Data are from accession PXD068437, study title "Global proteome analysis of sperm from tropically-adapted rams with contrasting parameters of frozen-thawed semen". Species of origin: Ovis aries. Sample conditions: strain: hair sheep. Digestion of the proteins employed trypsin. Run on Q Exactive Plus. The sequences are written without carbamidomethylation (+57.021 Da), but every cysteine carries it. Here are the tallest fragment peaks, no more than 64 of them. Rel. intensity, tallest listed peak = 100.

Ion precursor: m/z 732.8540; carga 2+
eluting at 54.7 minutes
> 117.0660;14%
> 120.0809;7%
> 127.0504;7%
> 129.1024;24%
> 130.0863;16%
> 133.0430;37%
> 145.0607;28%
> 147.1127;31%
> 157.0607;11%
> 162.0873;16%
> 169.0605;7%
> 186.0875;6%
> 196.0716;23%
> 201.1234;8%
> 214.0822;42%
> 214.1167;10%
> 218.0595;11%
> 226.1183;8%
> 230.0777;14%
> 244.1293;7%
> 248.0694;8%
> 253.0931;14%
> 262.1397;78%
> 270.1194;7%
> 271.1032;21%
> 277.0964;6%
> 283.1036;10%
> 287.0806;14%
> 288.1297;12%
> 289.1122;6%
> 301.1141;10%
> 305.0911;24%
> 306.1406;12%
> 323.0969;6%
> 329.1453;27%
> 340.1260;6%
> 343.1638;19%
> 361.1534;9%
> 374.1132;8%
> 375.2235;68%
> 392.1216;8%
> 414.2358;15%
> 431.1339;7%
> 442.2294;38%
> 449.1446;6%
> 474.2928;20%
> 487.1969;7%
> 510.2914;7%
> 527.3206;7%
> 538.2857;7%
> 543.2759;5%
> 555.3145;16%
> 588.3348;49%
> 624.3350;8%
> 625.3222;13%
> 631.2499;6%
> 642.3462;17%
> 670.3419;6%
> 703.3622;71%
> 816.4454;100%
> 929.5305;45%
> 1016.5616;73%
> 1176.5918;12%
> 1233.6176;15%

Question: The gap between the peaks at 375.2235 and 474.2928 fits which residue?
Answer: The gap equals 99.0693 and corresponds to valine (V), which has a residue mass of 99.0684.

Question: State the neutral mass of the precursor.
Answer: Computed: 1463.693 Da. Method: (m/z − 1.00728) × 2.

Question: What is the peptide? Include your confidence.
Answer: GSSGCSLLDNVIDK
Probability correct: 99%

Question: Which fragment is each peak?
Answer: 117.0660 a2, 127.0504 b2-H2O, 129.1024 y1-H2O, 130.0863 y1-NH3, 133.0430 C(cam) immonium, 145.0607 b2, 147.1127 y1, 201.1234 SL internal, 214.0822 b3-H2O, 214.1167 NV internal, 218.0595 GC internal, 230.0777 DN internal, 244.1293 y2-H2O, 248.0694 CS internal, 262.1397 y2, 271.1032 b4-H2O, 287.0806 SGC-H2O internal, 289.1122 b4, 305.0911 SGC internal, 329.1453 DNV internal, 343.1638 LDN internal, 361.1534 CSL internal, 375.2235 y3, 392.1216 SSGC internal, 431.1339 b5-H2O, 442.2294 LDNV internal, 449.1446 b5, 474.2928 y4, 588.3348 y5, 631.2499 b7-H2O, 703.3622 y6, 816.4454 y7, 929.5305 y8, 1016.5616 y9, 1176.5918 y10, 1233.6176 y11

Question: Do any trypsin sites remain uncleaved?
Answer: There are none.

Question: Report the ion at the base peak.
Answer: What appears at m/z 816.4454 is y7, namely the last 7 residues (LDNVIDK), charge 1+.

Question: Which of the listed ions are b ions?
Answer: b2, b4 and b5.

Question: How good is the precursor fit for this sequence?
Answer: m/z (calc) = 732.8536; error = +0.6 ppm.